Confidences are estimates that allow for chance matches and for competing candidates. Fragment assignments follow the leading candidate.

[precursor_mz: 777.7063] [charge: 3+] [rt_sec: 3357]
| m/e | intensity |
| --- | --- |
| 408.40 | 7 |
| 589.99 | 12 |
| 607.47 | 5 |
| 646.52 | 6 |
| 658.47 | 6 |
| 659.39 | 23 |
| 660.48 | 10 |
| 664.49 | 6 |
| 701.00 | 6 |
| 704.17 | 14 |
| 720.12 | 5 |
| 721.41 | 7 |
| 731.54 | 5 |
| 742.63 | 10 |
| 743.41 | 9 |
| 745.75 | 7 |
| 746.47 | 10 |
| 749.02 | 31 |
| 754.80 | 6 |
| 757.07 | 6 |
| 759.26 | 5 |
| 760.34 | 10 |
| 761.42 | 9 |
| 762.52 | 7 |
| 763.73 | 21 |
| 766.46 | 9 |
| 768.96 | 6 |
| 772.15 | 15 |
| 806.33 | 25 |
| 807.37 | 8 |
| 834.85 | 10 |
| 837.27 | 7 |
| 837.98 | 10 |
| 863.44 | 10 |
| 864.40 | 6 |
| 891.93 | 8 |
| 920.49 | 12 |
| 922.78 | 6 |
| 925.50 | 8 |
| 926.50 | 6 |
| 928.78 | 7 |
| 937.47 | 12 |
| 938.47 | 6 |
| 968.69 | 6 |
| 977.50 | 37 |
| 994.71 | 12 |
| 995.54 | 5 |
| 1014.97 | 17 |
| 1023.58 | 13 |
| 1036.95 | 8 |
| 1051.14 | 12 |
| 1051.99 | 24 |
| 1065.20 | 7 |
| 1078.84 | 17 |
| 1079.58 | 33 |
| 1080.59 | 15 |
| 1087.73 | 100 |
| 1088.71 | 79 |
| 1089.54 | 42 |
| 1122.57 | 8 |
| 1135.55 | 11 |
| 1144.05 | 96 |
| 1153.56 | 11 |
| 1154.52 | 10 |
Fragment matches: 607.47 is y6 | 664.49 is y7 +G | 721.41 is y8 +G | 925.50 is y10 +FG | 1153.56 is y13 +GGN | 763.73 is y16++ +MGR(+28.03) | 994.71 is y21++ | 659.39 is b6 | 937.47 is b8 +FM | 589.99 is b10++ +GR(+28.03) | 704.17 is b13++ +GGN | 834.85 is b16++ +FGG | 760.34 is y9-H2O | 806.33 is b7 or b15++ | 660.48 is b6 13C | 938.47 is b8 13C | 1154.52 is y13 13C
Possible identities:
1) (+229.16)-GGGSGNFMGR(+28.03)GGNFGGGGGNFGR (0.85)
Modified residues: a TMT 6/10/11-plex tag on the N-terminus and dimethylation on R10
Monoisotopic mass: 2330.0926 Da
Precursor error: +1.9 ppm
Explained intensity: 21%
Cleavages seen: 9 of 22
Species: Homo sapiens
Measured neutral mass: 2330.097 Da

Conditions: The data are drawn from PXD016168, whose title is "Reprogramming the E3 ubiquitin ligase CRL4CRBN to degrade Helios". The sample analysed here came from Homo sapiens. Sample details: run type: fraction series; strain: Jurkat; material: cells; health: T-cell acute lymphoblastic leukemia cell line; time: 4 hours; tmt channels: vehicle (DMSO) x3, ALV1 1 µM, ALV2 1 µM; fraction: 7. The peptides result from digestion with trypsin. The instrument in this experiment was Orbitrap Fusion Lumos; ions were fragmented by CID. MS2 resolution: low (0.5 m/z tolerance).